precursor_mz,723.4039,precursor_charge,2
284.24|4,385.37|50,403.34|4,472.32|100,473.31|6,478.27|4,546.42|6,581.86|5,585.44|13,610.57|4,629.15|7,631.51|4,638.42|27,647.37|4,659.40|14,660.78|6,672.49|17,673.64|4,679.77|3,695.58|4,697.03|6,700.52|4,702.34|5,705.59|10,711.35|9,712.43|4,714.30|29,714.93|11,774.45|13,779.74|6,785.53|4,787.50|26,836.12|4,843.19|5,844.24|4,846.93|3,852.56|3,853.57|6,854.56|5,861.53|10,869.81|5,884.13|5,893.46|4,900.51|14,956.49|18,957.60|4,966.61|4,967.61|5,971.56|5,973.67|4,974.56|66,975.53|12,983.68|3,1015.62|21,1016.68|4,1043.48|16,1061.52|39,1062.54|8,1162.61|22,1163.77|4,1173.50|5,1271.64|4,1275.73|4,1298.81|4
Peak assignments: b3 284.24, y3 385.37, a4 403.34, y4 472.32, y4 iso1 473.31, b5 546.42, y10++ 581.86, y5 585.44, a6 631.51, y11++ 638.42, b6 659.40, y6 672.49, y6 iso1 673.64, precursor-H2O++ 714.30, b7 774.45, y7 787.50, b8 861.53, y8 900.51, b9-H2O 956.49, b9-H2O iso1 957.60, b9 974.56, b9 iso1 975.53, y9 1015.62, y9 iso1 1016.68, b10-H2O 1043.48, b10 1061.52, b10 iso1 1062.54, y10 1162.61, y10 iso1 1163.77, b12 1271.64, y11 1275.73
Peptide: GILFDIDSLSPLR
Chance of being right: 0.50
Competing matches: GILFDLDSLSPLR (confidence 0.50)
Mass alone cannot separate the I and L versions.
Precursor neutral mass: 1444.793 Da

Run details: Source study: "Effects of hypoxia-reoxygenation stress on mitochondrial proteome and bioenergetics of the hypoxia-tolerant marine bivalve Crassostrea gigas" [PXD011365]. Sample origin: Magallana gigas. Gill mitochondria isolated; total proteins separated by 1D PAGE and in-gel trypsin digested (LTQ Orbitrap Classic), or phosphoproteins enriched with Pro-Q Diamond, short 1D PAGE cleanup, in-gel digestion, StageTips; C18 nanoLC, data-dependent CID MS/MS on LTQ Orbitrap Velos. Sample details: material: gill mitochondria; extract: phosphoprotein-enriched mitochondrial proteins. The proteins were cleaved with trypsin. The spectra were recorded with CID fragmentation. Low-resolution MS/MS; allow 0.5 m/z on fragment masses.